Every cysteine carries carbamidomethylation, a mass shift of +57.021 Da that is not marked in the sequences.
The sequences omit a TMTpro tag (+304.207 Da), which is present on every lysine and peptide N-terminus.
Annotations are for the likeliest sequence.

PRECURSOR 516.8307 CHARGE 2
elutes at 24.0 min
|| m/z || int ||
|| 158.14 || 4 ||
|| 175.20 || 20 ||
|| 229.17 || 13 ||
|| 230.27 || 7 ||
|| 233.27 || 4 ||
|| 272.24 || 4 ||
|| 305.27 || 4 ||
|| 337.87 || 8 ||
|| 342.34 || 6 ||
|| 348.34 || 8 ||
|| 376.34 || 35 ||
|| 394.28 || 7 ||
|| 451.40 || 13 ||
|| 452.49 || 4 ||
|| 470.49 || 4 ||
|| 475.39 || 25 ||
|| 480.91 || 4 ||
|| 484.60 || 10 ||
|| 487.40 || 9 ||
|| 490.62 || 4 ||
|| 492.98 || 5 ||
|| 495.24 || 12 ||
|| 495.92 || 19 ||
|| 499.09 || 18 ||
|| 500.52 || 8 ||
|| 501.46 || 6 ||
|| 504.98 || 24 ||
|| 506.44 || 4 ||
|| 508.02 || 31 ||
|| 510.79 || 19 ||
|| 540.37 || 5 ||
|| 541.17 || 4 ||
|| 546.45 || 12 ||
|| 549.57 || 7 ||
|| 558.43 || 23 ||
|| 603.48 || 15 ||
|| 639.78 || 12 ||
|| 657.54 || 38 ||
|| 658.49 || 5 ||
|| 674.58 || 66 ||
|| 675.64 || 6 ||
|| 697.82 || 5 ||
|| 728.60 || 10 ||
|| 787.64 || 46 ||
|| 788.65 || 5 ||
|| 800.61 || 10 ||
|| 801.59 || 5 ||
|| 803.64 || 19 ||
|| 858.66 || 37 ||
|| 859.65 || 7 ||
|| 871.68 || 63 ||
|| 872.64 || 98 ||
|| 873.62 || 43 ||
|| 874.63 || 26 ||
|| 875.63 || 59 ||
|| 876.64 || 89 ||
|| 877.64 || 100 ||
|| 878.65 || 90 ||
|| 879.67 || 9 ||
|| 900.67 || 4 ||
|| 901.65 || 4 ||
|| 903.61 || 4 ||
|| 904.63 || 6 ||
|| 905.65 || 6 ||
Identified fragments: 175.20 = y1; 487.40 = y5; 558.43 = y6; 657.54 = y7; 376.34 = b1; 475.39 = b2; 546.45 = b3; 603.48 = b4; 674.58 = b5; 787.64 = b6; 858.66 = b7; 158.14 = y1-NH3; 229.17 = y2-NH3; 342.34 = y3-NH3; 540.37 = y6-H2O; 348.34 = a1; 508.02 = prec-H2O²⁺; 658.49 = y7+i; 675.64 = b5+i; 788.65 = b6+i; 859.65 = b7+i
Candidate sequences:
  AVAGAIAR, probability 99%
PTMs: only the fixed ones; Formula: C39[13C]7H82N12[15N]2O12; Calculated mass: 1031.6412 Da; Error: +5.4 ppm; Cleavages seen: 7 of 7; Protein: Docking protein 3 (DOK3, Q7L591); Protein positions: 302-309; Taxon: Homo sapiens; Measured neutral mass: 1031.647 Da

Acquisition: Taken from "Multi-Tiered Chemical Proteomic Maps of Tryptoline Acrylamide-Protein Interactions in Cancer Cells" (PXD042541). Sampled organism(s): Homo sapiens. Protease: trypsin. Fragmentation technique: CID. The fragment scans are low resolution (about ±0.5 m/z).